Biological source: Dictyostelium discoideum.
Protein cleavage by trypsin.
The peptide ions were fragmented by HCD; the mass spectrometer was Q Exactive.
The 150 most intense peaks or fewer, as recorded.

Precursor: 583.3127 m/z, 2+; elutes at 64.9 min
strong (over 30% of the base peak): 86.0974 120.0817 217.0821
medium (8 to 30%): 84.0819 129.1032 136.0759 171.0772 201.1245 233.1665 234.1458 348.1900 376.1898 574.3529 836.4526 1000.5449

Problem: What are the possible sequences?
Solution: TDLFDLLNSK (99%)

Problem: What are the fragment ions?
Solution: 234.1458 y2 | 348.1900 y3 | 574.3529 y5 | 836.4526 y7 | 217.0821 b2 | 129.1032 y1-H2O | 376.1898 DLF internal | 84.0819 Imm-K-NH3 | 86.0974 Imm-L/I | 120.0817 Imm-F

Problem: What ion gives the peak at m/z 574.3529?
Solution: m/z 574.3529 = y5; the last 5 residues (LLNSK), charge 1+.

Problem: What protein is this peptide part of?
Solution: J domain-containing protein (dnajc13, Q54LZ3), residues 1042 to 1051.

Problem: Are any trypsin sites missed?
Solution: None were missed.

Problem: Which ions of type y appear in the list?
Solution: y2, y3, y5 and y7.